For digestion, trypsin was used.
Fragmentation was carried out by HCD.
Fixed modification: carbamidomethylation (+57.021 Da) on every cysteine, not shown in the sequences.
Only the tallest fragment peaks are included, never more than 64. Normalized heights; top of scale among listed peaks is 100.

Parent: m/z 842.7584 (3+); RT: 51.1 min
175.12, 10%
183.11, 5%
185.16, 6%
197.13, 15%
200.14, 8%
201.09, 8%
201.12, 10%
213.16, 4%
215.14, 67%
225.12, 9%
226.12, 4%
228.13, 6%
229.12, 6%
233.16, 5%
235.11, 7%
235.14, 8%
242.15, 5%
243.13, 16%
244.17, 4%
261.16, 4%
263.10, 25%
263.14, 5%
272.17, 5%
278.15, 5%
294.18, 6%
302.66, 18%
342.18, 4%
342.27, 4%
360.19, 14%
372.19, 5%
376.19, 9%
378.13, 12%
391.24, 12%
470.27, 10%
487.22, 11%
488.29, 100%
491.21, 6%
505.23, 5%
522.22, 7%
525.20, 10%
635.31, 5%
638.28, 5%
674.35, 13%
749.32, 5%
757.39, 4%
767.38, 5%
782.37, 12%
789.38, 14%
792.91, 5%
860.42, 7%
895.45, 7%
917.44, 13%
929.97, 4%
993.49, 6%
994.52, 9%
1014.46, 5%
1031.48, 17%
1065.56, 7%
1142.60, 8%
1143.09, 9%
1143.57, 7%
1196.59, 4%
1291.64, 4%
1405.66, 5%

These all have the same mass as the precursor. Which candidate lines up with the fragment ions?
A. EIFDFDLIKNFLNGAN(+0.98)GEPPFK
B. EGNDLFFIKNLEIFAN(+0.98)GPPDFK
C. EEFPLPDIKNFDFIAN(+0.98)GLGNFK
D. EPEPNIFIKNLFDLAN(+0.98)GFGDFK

The answer is EIFDFDLIKNFLNGAN(+0.98)GEPPFK, option A. Ion types: b and y; matched: 14 for A, 1 for B, 2 for C and 1 for D.

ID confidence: high, 99%
Ion assignments:
- 294.18: y2
- 391.24: y3
- 488.29: y4
- 674.35: y6
- 789.38: y7
- 860.42: y8
- 917.44: y9
- 1031.48: y10
- 1291.64: y12
- 1405.66: y13
- 767.38: y14²⁺
- 243.13: b2
- 505.23: b4
- 993.49: b8
- 470.27: y4-H2O
- 1014.46: y10-NH3
- 225.12: b2-H2O
- 372.19: b3-H2O
- 487.22: b4-H2O
- 749.32: b6-H2O
- 215.14: a2
- 200.14: internal LN-CO
- 201.12: internal DL-CO
- 228.13: internal LN
- 229.12: internal DL
- 233.16: internal IF-CO
- 235.11: internal FD-CO
- 261.16: internal IF
- 263.10: internal FD
- 342.18: internal PPF
- 376.19: internal IFD
- 378.13: internal DFD
- 491.21: internal DFDL
- 525.20: internal FDFD